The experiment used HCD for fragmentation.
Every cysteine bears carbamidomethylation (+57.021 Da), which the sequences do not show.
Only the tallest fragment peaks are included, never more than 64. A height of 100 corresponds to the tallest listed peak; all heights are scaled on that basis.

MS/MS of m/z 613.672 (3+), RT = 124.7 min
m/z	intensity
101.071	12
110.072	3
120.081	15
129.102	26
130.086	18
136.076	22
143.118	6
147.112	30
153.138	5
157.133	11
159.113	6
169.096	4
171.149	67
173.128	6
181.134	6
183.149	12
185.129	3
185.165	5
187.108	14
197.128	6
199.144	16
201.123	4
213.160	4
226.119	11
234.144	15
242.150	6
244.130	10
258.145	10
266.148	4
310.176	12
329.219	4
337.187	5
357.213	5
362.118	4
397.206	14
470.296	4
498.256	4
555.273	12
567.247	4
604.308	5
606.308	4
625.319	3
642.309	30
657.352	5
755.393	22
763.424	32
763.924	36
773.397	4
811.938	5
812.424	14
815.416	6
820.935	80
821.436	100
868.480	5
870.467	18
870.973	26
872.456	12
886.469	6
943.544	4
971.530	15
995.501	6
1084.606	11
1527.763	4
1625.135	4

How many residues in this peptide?
17 amino acid residues.

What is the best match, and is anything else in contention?
1. VVDGVRTPFLLSGTSYK (99%)

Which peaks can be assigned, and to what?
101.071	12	none
110.072	3	none
120.081	15	imm(F)
129.102	26	y1-H2O
130.086	18	y1-NH3
136.076	22	imm(Y)
143.118	6	none
147.112	30	y1
153.138	5	none
157.133	11	none
159.113	6	none
169.096	4	none
171.149	67	a2
173.128	6	internal-LS-CO
181.134	6	b2-H2O
183.149	12	none
185.129	3	none
185.165	5	none
187.108	14	none
197.128	6	none
199.144	16	b2
201.123	4	internal-LS
213.160	4	none
226.119	11	none
234.144	15	none
242.150	6	none
244.130	10	none
258.145	10	internal-LSG
266.148	4	none
310.176	12	y2
329.219	4	none
337.187	5	none
357.213	5	none
362.118	4	none
397.206	14	y3
470.296	4	none
498.256	4	y4
555.273	12	y5
567.247	4	none
604.308	5	none
606.308	4	none
625.319	3	none
642.309	30	y6
657.352	5	none
755.393	22	y7
763.424	32	y14++
763.924	36	y14++ isotope
773.397	4	none
811.938	5	y15-H2O++
812.424	14	y15-NH3++
815.416	6	none
820.935	80	y15++
821.436	100	y15++ isotope
868.480	5	y8
870.467	18	y16++
870.973	26	y16++ isotope
872.456	12	none
886.469	6	none
943.544	4	none
971.530	15	b9
995.501	6	none
1084.606	11	b10
1527.763	4	none
1625.135	4	none

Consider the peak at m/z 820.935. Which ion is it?
The ion y15++ accounts for m/z 820.935: the last 15 residues (DGVRTPFLLSGTSYK), charge 2+.

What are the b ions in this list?
b2, b9 and b10.